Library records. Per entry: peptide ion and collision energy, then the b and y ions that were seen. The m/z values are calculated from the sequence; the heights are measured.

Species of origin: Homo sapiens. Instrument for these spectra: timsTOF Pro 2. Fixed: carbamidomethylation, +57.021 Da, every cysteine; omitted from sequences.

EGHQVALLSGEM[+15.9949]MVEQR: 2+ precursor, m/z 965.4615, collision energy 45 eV
-----
	m=935.495;h=999 b(9)+
	m=1082.460;h=864 y(9)+
	m=324.130;h=759 b(3)+
	m=809.364;h=739 y(6)+
	m=848.462;h=711 b(8)+
	m=551.257;h=672 b(5)+
	m=735.378;h=663 b(7)+
	m=531.289;h=653 y(4)+
	m=938.407;h=596 y(7)+
	m=1379.666;h=461 y(12)+
	m=995.428;h=413 y(8)+
	m=622.294;h=384 b(6)+
	m=662.329;h=365 y(5)+
	m=1195.545;h=336 y(10)+
	m=1478.734;h=173 y(13)+
-----

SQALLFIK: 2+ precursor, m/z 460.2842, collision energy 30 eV
-----
	m=520.349;h=999 y(4)+
	m=407.265;h=723 y(3)+
	m=400.219;h=693 b(4)+
	m=216.098;h=484 b(2)+
	m=287.135;h=484 b(3)+
	m=773.456;h=472 b(7)+
	m=704.471;h=380 y(6)+
	m=832.529;h=319 y(7)+
	m=260.197;h=251 y(2)+
	m=633.433;h=251 y(5)+
	m=513.303;h=196 b(5)+
-----

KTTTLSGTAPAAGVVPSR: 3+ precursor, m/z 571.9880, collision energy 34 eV
-----
	m=685.399;h=999 y(7)+
	m=853.489;h=335 y(9)+
	m=756.436;h=322 y(8)+
	m=790.430;h=271 b(8)+
	m=359.204;h=268 y(3)+
	m=557.341;h=264 y(5)+
	m=458.272;h=237 y(4)+
	m=614.362;h=234 y(6)+
	m=689.383;h=230 b(7)+
	m=513.291;h=220 y(11)++
	m=861.468;h=203 b(9)+
	m=632.361;h=186 b(6)+
	m=1029.557;h=163 b(11)+
	m=1256.684;h=156 b(14)+
	m=1157.616;h=102 b(13)+
	m=793.431;h=98 y(17)++
	m=545.329;h=75 b(5)+
	m=427.248;h=34 y(9)++
-----

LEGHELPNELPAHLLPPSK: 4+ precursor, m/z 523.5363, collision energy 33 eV
-----
	m=566.257;h=999 b(5)+
	m=428.250;h=819 y(4)+
	m=396.242;h=509 y(7)++
	m=862.515;h=495 y(8)+
	m=480.287;h=470 y(9)++
	m=437.214;h=422 b(4)+
	m=706.898;h=388 y(13)++
	m=959.567;h=354 y(9)+
	m=791.477;h=335 y(7)+
	m=679.341;h=330 b(6)+
-----